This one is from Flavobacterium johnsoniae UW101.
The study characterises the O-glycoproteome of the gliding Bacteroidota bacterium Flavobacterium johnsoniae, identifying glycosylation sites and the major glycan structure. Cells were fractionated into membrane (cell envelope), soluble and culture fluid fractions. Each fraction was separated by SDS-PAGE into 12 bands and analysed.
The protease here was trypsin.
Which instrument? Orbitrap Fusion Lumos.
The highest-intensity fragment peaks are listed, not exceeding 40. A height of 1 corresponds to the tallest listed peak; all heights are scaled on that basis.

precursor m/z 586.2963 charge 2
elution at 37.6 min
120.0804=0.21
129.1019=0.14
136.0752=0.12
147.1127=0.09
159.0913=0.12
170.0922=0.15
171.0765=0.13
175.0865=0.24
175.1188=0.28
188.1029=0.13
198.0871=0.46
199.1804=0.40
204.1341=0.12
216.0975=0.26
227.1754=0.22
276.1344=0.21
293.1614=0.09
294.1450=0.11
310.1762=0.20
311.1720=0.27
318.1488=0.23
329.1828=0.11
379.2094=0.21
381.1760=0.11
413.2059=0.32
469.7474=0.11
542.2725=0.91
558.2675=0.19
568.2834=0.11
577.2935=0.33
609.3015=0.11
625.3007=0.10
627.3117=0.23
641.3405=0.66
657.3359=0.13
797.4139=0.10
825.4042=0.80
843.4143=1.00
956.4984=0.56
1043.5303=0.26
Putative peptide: QSIW[Oxidation]VYGFR 75%; alternatively something else 25%
Peaks accounted for: y1 = 175.12 | y3 = 379.21 | y4 = 542.27 | y5 = 641.34 | y6 = 843.41 | y7 = 956.50 | y8 = 1043.53 | b2 = 216.10 | b3 = 329.18 | b2-H2O = 198.09 | b3-H2O = 311.17 | a2 = 188.10 | parent-H2O^2 = 577.29 | imm F = 120.08 | imm Y = 136.08 | imm W = 159.09